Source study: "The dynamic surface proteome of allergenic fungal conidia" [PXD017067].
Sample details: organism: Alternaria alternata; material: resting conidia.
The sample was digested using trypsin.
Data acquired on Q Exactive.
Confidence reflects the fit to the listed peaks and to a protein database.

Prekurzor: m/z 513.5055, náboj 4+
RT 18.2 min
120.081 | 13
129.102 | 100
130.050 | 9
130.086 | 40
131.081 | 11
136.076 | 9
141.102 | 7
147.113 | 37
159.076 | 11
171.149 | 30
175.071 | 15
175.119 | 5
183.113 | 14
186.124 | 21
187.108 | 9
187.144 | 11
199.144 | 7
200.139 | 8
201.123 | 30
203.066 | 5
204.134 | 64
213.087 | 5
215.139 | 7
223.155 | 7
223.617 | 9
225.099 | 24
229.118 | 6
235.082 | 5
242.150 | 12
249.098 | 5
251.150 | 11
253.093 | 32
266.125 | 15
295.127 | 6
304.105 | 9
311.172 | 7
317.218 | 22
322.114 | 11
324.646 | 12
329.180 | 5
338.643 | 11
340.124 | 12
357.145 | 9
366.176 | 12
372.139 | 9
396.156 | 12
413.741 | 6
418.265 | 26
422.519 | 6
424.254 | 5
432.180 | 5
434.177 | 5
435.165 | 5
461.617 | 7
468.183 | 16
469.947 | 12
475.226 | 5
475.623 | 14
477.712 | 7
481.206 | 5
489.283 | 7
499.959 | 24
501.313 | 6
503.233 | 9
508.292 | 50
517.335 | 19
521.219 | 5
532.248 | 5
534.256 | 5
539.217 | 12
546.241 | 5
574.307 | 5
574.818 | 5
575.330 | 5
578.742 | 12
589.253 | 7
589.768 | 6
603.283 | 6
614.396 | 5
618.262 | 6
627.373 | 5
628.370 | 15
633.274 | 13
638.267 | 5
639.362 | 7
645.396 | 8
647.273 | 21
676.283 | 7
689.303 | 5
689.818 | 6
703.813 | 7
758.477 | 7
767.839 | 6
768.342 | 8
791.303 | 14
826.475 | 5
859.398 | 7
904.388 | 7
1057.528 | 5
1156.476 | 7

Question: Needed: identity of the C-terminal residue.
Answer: Lysine (K)

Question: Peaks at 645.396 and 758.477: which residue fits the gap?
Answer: Subtraction gives 113.081, which matches the residue mass of leucine or isoleucine (L/I) (113.084).

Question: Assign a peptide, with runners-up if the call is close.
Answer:
1) DSHQAHDIHDHLQVTLGK [99%]

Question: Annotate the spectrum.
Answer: 129.102 = y1-H2O, 130.086 = y1-NH3, 147.113 = y1, 175.071 = a2, 186.124 = y2-H2O, 187.108 = y2-NH3, 201.123 = y4-NH3²⁺, 203.066 = b2, 204.134 = y2, 311.172 = internal QVT-H2O, 317.218 = y3, 322.114 = b3-H2O, 329.180 = internal QVT, 338.643 = b6²⁺, 340.124 = b3, 366.176 = internal HDI, 396.156 = b7²⁺, 418.265 = y4, 468.183 = b4, 481.206 = internal DIHD, 503.233 = internal HDIH, 517.335 = y5, 521.219 = b9²⁺, 539.217 = b5, 574.307 = y10²⁺, 578.742 = b10²⁺, 627.373 = y6-H2O, 628.370 = y6-NH3, 638.267 = b11-H2O²⁺, 645.396 = y6, 647.273 = b11²⁺, 676.283 = b6, 703.813 = b12²⁺, 758.477 = y7, 767.839 = b13²⁺, 768.342 = b13²⁺ iso1, 791.303 = b7, 859.398 = b15-NH3²⁺, 904.388 = b8, 1156.476 = b10

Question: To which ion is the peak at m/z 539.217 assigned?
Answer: What appears at m/z 539.217 is b5, namely the first 5 residues (DSHQA), charge 1+.

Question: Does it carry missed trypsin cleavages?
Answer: Zero.

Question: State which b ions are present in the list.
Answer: b2, b3, b4, b5, b6, b7, b8, b9, b10, b11, b12 and b13.